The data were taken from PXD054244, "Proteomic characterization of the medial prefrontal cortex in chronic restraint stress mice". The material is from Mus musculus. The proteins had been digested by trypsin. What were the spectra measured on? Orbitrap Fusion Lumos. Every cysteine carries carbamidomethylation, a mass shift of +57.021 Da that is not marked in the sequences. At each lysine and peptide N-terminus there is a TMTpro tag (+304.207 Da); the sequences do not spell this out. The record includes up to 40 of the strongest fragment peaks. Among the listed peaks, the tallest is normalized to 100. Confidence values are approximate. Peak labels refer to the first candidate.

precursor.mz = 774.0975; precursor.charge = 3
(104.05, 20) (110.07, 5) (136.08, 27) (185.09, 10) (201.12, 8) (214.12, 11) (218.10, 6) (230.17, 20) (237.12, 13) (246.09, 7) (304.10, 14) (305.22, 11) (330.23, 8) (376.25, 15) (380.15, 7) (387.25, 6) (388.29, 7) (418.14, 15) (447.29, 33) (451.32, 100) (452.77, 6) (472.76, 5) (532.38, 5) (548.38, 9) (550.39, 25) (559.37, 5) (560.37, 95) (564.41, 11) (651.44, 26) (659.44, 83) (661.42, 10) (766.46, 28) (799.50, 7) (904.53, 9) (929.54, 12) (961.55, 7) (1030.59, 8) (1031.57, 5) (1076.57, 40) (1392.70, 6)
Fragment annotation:
m/z 451.32: y1 +K
m/z 550.39: y2 +V
m/z 651.44: y3 +T
m/z 766.46: y4 +D
m/z 929.54: y5 +Y
m/z 1030.59: y6 +T
m/z 376.25: b1 +A
m/z 447.29: b2 +A
m/z 560.37: b3 +L
m/z 659.44: b4 +V
m/z 904.53: b6 +NM
m/z 961.55: b7 +G
m/z 1076.57: b8 +D
m/z 532.38: a3
m/z 201.12: int. TV
m/z 214.12: int. VN
m/z 218.10: int. NM-CO
m/z 246.09: int. NM
m/z 304.10: int. MGD
m/z 380.15: int. TYD
m/z 418.14: int. NMGD
m/z 104.05: immonium M
m/z 136.08: immonium Y
m/z 305.22: whole tag
Candidates:
1) AALVNMGDLTTYDTVK [0.99]
Modified residues: only the fixed ones; Calculated mass: 2319.2641 Da; Share of listed intensity explained: 82%; Protein: Mitochondrial uncoupling protein 4 (Slc25a27, Q9D6D0); Protein positions: 199-214; Taxon: Mus musculus; Observed mass: 2319.271 Da; Residues whose order the peaks leave open: N5-M6, L9-T10